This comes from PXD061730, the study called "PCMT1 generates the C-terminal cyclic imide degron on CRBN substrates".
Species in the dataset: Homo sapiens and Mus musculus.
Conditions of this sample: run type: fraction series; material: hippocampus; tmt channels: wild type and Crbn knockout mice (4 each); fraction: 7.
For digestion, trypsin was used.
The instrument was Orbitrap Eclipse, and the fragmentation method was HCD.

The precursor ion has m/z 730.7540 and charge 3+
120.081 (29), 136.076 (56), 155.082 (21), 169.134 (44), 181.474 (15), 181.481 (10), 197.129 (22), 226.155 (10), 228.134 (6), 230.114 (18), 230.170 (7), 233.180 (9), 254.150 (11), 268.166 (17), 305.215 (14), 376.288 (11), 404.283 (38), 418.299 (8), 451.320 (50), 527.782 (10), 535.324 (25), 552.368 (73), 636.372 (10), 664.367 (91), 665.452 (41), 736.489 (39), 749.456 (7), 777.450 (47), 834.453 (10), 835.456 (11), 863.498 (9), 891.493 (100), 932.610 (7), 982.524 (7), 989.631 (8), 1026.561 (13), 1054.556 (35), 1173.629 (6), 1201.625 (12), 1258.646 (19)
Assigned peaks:
120.08,immonium F
136.08,immonium Y
155.08,int. GP
169.13,int. PV-CO
197.13,int. PV
228.13,int. IN
254.15,int. GPV
268.17,int. PVA
305.22,intact tag
376.29,a1
404.28,b1
451.32,y1
535.32,b2
552.37,y2
636.37,a3
664.37,b3
665.45,y3
736.49,y4
749.46,a4
777.45,b4
863.50,a5
891.49,b5
932.61,y6
989.63,y7
1026.56,a6
1054.56,b6
1173.63,a7
1201.63,b7
1258.65,b8
Top candidate: (tmtpro)-VMEINYFGPVALTK(tmtpro)
Probability correct: 99%
Alternative assignments: none
Calculated monoisotopic mass: 2189.2415 Da
Precursor mass error: -0.6 ppm
Intensity explained: 88%
Cleavages seen: 12 of 13
Species: Mus musculus